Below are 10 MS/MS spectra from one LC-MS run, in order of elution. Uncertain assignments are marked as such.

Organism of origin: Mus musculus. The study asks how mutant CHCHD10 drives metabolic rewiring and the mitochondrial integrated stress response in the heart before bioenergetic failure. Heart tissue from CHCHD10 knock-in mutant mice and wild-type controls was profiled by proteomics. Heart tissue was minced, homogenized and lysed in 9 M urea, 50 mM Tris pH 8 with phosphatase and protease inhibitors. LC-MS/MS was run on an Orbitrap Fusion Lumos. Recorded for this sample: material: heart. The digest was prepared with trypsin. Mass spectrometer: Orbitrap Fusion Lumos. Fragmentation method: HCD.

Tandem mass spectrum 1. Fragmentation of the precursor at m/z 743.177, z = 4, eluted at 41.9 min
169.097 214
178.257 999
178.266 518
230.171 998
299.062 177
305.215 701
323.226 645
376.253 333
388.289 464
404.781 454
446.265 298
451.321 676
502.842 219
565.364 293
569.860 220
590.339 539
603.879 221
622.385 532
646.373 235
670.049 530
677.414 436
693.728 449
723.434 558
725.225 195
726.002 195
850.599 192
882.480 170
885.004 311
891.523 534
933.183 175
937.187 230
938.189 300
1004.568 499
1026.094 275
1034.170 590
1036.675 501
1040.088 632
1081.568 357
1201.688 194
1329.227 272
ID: (tmtpro)-AK(tmtpro)PVW(ox)YAGRDPAAAPATGNK(tmtpro)
ID confidence: 70%
Lower-ranked matches: none in contention
Observed mass: 2968.679 Da
Matched peaks: 305.215 = intact tag | 451.321 = y1+ | 1040.088 = b14++ | 723.434 = y4+ | 590.339 = b10+++ | 891.523 = y6+ | 622.385 = y3+ | 670.049 = b13+++ | 1004.568 = b13++ | 404.781 = b2++ | 693.728 = b14+++ | 1081.568 = y18++ | 376.253 = b1+ | 885.004 = b10++ | 446.265 = y6++ | 565.364 = y2+ | 646.373 = b12+++ | 603.879 = b5++ | 502.842 = b4++ | 169.097 = int PA | 1201.688 = y10+ | 882.480 = y15++

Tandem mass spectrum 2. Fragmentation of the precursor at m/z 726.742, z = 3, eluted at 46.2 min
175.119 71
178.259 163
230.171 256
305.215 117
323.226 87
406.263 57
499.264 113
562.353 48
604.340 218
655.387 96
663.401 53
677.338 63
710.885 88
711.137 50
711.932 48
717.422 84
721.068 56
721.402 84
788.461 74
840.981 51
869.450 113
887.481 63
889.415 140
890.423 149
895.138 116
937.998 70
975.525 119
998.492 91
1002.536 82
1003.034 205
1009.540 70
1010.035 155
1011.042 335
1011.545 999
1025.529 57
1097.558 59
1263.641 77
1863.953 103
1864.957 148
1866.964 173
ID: (tmtpro)-TNEK(tmtpro)VELQELND(-h2o)R
ID confidence: 85%
Lower-ranked matches: none in contention
PTMs: a TMTpro tag on the N-terminus, a TMTpro tag on K4 and dehydration on D12 | Monoisotopic mass: 2177.1937 Da | Explained intensity: 17% | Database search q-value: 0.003 | Observed mass: 2177.204 Da
Matched peaks: 305.215 = intact tag | 869.450 = y7+ | 499.264 = y4+ | 655.387 = b6++ | 998.492 = y8+ | 721.402 = parent-NH3+++ M+1 | 175.119 = y1+ | 1097.558 = y9+ | 406.263 = b1+ | 721.068 = parent-NH3+++ | 711.932 = b7++

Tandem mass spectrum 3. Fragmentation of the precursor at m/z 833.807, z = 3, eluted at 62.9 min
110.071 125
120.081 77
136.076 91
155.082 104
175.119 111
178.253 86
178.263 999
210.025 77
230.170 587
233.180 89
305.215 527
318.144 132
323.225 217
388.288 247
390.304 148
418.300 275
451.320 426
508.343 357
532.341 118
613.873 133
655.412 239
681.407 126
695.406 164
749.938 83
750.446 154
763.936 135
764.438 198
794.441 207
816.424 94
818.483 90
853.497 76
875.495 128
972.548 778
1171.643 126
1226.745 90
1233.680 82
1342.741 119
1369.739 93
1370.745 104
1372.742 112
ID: (tmtpro)-INFDK(tmtpro)YHPGYFGK(tmtpro) picked at isotope +1
ID confidence: 99%
Lower-ranked matches: none in contention
PTMs: a TMTpro tag on the N-terminus, a TMTpro tag on K5 and a TMTpro tag on K13 | Monoisotopic mass: 2497.3940 Da | Explained intensity: 56% | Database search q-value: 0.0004 | Protein match: Large ribosomal subunit protein uL15 (Rpl27a, P14115) | Observed mass: 2498.399 Da (M+1 peak)
Matched peaks: 972.548 = y6+ | 305.215 = intact tag | 451.320 = y1+ | 508.343 = y2+ | 418.300 = b1+ | 655.412 = y3+ | 794.441 = b4+ | 764.438 = b7++ M+1 | 695.406 = b6++ | 390.304 = a1+ | 763.936 = b7++ | 613.873 = b5++ | 318.144 = int PGY | 875.495 = y5+ | 110.071 = immonium H | 532.341 = b2+ | 155.082 = int PG | 136.076 = immonium Y | 818.483 = y4+ | 1226.745 = b5+ | 120.081 = immonium F

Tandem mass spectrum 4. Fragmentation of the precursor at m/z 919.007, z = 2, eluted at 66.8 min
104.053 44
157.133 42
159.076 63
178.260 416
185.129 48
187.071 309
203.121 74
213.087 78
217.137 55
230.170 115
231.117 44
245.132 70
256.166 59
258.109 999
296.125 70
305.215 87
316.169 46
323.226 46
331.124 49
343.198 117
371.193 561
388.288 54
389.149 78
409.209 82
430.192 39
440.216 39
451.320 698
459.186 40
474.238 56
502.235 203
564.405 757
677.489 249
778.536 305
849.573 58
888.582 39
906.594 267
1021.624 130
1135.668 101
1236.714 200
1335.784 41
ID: DAALMVTNDGATILK(tmtpro)
ID confidence: 99%
Lower-ranked matches: none in contention
PTMs: a TMTpro tag on K15 | Monoisotopic mass: 1835.9987 Da | Explained intensity: 85% | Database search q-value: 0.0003 | Protein match: T-complex protein 1 subunit beta (Cct2, P80314) | Observed mass: 1835.999 Da
Matched peaks: 258.109 = b3+ | 564.405 = y2+ | 451.320 = y1+ | 371.193 = b4+ | 187.071 = b2+ | 778.536 = y4+ | 906.594 = y6+ | 677.489 = y3+ | 502.235 = b5+ | 1236.714 = y9+ | 1021.624 = y7+ | 343.198 = a4+ | 1135.668 = y8+ | 305.215 = intact tag | 203.121 = int MV-CO | 245.132 = int LM | 159.076 = a2+ | 256.166 = int AAL | 849.573 = y5+ | 474.238 = a5+ | 217.137 = int LM-CO | 331.124 = int TND | 185.129 = int AL | 316.169 = int ALM | 104.053 = immonium M | 231.117 = int MV | 157.133 = int AL-CO | 1335.784 = y10+ | 888.582 = y6-H2O+ | 430.192 = int VTND

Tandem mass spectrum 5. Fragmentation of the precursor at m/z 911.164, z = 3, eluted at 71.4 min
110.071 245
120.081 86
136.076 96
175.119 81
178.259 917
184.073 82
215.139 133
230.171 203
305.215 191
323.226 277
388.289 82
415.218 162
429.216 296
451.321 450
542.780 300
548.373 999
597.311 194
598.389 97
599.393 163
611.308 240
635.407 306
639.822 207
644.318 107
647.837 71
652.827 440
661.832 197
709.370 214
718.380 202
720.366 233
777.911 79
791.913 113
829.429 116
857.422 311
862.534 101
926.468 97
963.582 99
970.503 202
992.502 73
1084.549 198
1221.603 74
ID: (tmtpro)-FN(-nh3)GGGHINHTIFWTNLSPK(tmtpro)
ID confidence: 70%
Lower-ranked matches: none in contention
Observed mass: 2730.470 Da
Matched peaks: 548.373 = y2+ | 451.321 = y1+ | 652.827 = b10-H2O++ | 857.422 = b6+ | 635.407 = y3+ | 542.780 = b8++ | 429.216 = b6++ | 110.071 = immonium H | 611.308 = b9++ | 720.366 = b5+ | 709.370 = b11-H2O++ | 718.380 = b11++ | 970.503 = b7+ | 1084.549 = b8+ | 661.832 = b10++ | 305.215 = intact tag | 215.139 = int TI | 829.429 = a6+ | 791.913 = b12++ | 862.534 = y5+ | 963.582 = y6+ | 926.468 = b14-H2O++ | 120.081 = immonium F | 1221.603 = b9+ | 992.502 = b15++

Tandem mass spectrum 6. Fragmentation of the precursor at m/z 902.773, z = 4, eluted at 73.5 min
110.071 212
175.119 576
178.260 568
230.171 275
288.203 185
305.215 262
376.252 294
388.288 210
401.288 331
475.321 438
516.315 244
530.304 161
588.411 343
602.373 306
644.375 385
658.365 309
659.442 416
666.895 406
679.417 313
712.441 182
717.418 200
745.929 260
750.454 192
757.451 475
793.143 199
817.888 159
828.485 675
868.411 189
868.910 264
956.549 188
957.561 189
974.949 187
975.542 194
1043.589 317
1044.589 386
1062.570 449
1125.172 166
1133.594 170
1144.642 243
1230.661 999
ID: (tmtpro)-RLTVTSLQETGLK(tmtpro)VNQPASFAVQLNGAR picked at isotope +1
ID confidence: 98%
Lower-ranked matches: none in contention
PTMs: a TMTpro tag on the N-terminus and a TMTpro tag on K13 | Monoisotopic mass: 3606.0503 Da | Explained intensity: 41% | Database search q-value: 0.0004 | Protein match: Filamin-C (Flnc, Q8VHX6) | Observed mass: 3607.063 Da (M+1 peak)
Matched peaks: 1230.661 = y12+ | 175.119 = y1+ | 1062.570 = y10+ | 666.895 = b9++ | 679.417 = b13+++ | 658.365 = y6+ | 602.373 = b8++ | 305.215 = intact tag | 745.929 = b11++ | 717.418 = b10++ | 793.143 = b16+++ | 975.542 = y9+ | 750.454 = b15+++ | 712.441 = b14+++ | 1125.172 = b15++ | 530.304 = y5+

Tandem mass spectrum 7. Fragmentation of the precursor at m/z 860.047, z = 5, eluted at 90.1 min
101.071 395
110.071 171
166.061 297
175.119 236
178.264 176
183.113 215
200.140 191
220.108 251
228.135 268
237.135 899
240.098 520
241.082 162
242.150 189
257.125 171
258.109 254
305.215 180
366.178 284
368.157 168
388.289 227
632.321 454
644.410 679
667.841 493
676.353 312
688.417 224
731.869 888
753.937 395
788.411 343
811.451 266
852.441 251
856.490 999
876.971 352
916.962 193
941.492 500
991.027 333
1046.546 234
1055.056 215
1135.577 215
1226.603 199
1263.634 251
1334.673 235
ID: VHEEEIRELQAQLQEQQVQVEMDMSK(tmtpro)PDLTAALR
ID confidence: 99%
Lower-ranked matches: none in contention
PTMs: a TMTpro tag on K26 | Monoisotopic mass: 4295.1851 Da | Explained intensity: 85% | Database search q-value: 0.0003 | Protein match: Desmin (Des, P31001) | Observed mass: 4295.199 Da
Matched peaks: 856.490 = y8+ | 237.135 = b2+ | 731.869 = b12++ | 644.410 = y6+ | 240.098 = int QE-H2O | 941.492 = y14++ | 667.841 = b11++ | 632.321 = b10++ | 753.937 = y11++ | 101.071 = immonium Q | 876.971 = y13++ | 788.411 = b13++ | 991.027 = y15++ | 366.178 = b3+ | 228.135 = int QV | 811.451 = y12++ | 258.109 = int QE | 852.441 = b14++ | 1263.634 = b10+ | 175.119 = y1+ | 1334.673 = b11+ | 1046.546 = y16-NH3++ | 688.417 = y10++ | 1135.577 = b9+ | 1055.056 = y16++ | 916.962 = b15++ | 200.140 = int QV-CO | 242.150 = int LQ | 305.215 = intact tag | 110.071 = immonium H | 257.125 = int QQ

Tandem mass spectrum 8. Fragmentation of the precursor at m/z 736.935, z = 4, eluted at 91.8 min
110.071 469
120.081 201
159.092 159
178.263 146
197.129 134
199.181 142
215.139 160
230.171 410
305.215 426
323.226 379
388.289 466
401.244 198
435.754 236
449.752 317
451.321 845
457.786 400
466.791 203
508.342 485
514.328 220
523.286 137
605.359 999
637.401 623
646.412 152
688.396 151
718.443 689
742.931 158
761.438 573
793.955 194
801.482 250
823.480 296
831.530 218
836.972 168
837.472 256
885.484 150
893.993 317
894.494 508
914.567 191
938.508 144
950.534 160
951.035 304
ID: K(tmtpro)GDILTLLNSTNK(tmtpro)DWWK(tmtpro)
ID confidence: 98%
Lower-ranked matches: none in contention
PTMs: a TMTpro tag on K1, a TMTpro tag on K13 and a TMTpro tag on K17 | Monoisotopic mass: 2943.7004 Da | Explained intensity: 61% | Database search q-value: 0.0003 | Protein match: Spectrin alpha chain, non-erythrocytic 1 (Sptan1, P16546) | Observed mass: 2943.711 Da
Matched peaks: 605.359 = b3+ | 451.321 = y1+ | 718.443 = b4+ | 637.401 = y2+ | 894.494 = y9++ M+1 | 305.215 = intact tag | 457.786 = b6-H2O++ | 893.993 = y9++ | 951.035 = y10++ M+1 | 823.480 = y3+ | 837.472 = y8++ M+1 | 514.328 = b7-H2O++ | 831.530 = b5+ | 466.791 = b6++ | 914.567 = b6-H2O+ | 836.972 = y8++ | 950.534 = y10++ | 215.139 = int LT | 159.092 = immonium W | 742.931 = y6++ | 885.484 = y9-NH3++ | 938.508 = y4+ | 197.129 = int LT-H2O

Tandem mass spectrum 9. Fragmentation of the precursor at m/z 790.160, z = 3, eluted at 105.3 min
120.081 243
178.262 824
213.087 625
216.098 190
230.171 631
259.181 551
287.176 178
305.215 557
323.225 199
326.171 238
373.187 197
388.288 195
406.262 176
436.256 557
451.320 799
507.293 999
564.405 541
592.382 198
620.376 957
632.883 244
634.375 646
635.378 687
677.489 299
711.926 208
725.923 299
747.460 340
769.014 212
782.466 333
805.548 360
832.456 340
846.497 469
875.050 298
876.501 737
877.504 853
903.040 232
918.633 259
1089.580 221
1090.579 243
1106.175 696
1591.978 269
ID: (tmtpro)-MAIPDK(tmtpro)WIQLLK(tmtpro)
ID confidence: 99%
Lower-ranked matches: none in contention
PTMs: a TMTpro tag on the N-terminus, a TMTpro tag on K6 and a TMTpro tag on K12 | Monoisotopic mass: 2367.4534 Da | Explained intensity: 52% | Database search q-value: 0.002 | Observed mass: 2367.458 Da | Termini: one end was not made by the enzyme
Matched peaks: 507.293 = b2+ | 620.376 = b3+ | 451.320 = y1+ | 213.087 = int PD | 305.215 = intact tag | 436.256 = b1+ | 564.405 = y2+ | 846.497 = b9++ | 805.548 = y4+ | 832.456 = b5+ | 782.466 = b8++ | 725.923 = b7++ | 677.489 = y3+ | 875.050 = y9++ | 918.633 = y5+ | 632.883 = b6++ | 326.171 = int IPD | 903.040 = b10++ | 769.014 = y7++ | 592.382 = a3+

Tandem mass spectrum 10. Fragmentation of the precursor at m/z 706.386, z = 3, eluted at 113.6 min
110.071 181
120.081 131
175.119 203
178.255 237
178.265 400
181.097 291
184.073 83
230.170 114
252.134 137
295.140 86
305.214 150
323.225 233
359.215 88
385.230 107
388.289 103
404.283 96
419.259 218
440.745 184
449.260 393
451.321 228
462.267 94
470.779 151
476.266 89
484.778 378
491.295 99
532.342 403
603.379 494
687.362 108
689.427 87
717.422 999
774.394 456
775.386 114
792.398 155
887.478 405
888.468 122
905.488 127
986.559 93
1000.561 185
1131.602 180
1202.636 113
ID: unidentified
Observed mass: 2116.136 Da